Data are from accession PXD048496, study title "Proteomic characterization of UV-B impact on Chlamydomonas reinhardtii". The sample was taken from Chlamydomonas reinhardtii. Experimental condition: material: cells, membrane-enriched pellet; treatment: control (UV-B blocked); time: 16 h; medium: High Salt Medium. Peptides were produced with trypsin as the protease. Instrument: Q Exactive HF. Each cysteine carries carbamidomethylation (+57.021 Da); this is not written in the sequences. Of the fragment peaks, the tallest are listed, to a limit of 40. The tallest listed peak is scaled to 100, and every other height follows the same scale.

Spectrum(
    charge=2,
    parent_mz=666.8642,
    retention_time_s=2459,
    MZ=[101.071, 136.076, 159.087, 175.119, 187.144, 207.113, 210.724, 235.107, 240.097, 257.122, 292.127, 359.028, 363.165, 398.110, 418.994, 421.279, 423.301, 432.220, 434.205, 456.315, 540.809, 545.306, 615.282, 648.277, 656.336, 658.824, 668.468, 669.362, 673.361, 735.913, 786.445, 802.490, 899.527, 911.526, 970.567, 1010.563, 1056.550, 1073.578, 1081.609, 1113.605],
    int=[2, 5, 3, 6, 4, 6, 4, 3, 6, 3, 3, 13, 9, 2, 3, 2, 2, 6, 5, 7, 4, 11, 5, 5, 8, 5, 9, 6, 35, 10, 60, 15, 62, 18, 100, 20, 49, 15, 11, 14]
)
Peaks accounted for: 970.567 (y8) | 899.527 (y7) | 786.445 (y6) | 673.361 (y5) | 1081.609 (y9-NH3) | 545.306 (y4) | 363.165 (b3) | 656.336 (y5-NH3) | 207.113 (a2) | 432.220 (y3) | 175.119 (y1) | 136.076 (imm Y) | 434.205 (b4) | 540.809 (y9-H2O 2+) | 292.127 (internal-YQ) | 235.107 (b2) | 101.071 (imm Q)
Peptide: AYQALLQLQER
ID confidence: secure, 99%
Modifications: none
Molecular formula: C59H97N17O18
Monoisotopic mass: 1331.7197 Da
Precursor mass error: -4.4 ppm
Share of listed intensity explained: 60%
Backbone bonds with an ion: 8 of 10
Protein: Phototropin (PHOT, Q8LPD9)
Position in protein: 385-395
Neutral mass: 1331.714 Da
Residues whose order the peaks leave open: A1-Y2, Q9-E10